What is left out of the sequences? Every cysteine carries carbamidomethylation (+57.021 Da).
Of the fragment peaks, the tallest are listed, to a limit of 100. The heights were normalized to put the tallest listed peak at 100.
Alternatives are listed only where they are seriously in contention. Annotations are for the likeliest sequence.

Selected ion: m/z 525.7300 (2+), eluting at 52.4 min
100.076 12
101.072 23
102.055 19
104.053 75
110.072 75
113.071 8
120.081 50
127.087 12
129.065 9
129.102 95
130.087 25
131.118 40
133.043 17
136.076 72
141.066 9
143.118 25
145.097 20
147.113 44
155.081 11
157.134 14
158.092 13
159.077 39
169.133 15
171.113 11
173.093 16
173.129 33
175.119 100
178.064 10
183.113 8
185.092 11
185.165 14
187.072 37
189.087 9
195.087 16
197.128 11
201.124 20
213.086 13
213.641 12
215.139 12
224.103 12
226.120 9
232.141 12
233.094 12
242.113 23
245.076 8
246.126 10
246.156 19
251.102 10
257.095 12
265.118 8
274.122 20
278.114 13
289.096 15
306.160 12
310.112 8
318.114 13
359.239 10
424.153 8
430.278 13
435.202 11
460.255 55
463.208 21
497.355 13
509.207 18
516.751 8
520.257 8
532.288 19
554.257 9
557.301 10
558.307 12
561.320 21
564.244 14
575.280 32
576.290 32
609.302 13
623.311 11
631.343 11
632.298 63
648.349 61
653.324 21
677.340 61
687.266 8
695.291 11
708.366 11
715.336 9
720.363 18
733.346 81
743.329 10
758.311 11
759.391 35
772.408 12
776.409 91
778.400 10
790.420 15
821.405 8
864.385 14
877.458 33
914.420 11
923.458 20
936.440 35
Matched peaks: 104.053 [M immonium]; 158.092 [y1-NH3]; 159.077 [a2]; 175.119 [y1]; 187.072 [b2]; 318.114 [b3]; 460.255 [y4]; 575.280 [y5]; 632.298 [y6]; 715.336 [y7-H2O]; 733.346 [y7]; 864.385 [y8]
Top candidate: DAMTGN[+0.9840]GIDR, probability 0.99
Modifications: deamidation on N6
Elemental formula: C40H67N13O18S
Calculated mass: 1049.4448 Da
Mass error: +0.6 ppm
Matched intensity: 23%
Backbone bonds with an ion: 6 of 9
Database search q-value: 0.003
Protein match: carnitine O-palmitoyltransferase (DPMN_049566, A0A9D4CFY1)
Observed mass: 1049.445 Da

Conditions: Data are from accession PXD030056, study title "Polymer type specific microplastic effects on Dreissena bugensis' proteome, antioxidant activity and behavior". Sample from Dreissena rostriformis bugensis. Conditions of this sample: material: digestive gland. The sample was digested using trypsin. The instrument in this experiment was Q Exactive HF-X.